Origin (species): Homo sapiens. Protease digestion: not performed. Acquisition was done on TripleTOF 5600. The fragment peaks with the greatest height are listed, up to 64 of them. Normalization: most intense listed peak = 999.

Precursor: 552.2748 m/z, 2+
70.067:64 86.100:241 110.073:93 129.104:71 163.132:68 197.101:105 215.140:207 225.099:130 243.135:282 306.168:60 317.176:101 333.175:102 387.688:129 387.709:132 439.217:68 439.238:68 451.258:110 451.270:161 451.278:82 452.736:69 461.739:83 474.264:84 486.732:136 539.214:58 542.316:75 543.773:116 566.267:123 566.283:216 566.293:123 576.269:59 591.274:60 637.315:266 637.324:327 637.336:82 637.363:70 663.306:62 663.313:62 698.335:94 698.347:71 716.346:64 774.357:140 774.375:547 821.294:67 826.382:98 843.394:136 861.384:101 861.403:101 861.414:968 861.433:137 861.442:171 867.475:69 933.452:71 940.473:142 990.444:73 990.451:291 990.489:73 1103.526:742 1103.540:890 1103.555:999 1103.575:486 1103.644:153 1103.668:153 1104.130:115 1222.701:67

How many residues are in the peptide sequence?
9 residues in total.

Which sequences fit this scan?
LESHADRLY (0.99)

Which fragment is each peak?
- H immonium, 110.07
- a2+, 215.14
- b2+, 243.14
- y3+, 451.27
- b8-H2O++, 452.74
- b8++, 461.74
- y8-H2O++, 486.73
- precursor-NH3++, 543.77
- y4+, 566.29
- y5+, 637.34
- y6+, 774.38
- y7-H2O+, 843.39
- y7+, 861.41
- y8+, 990.45
- precursor+, 1103.54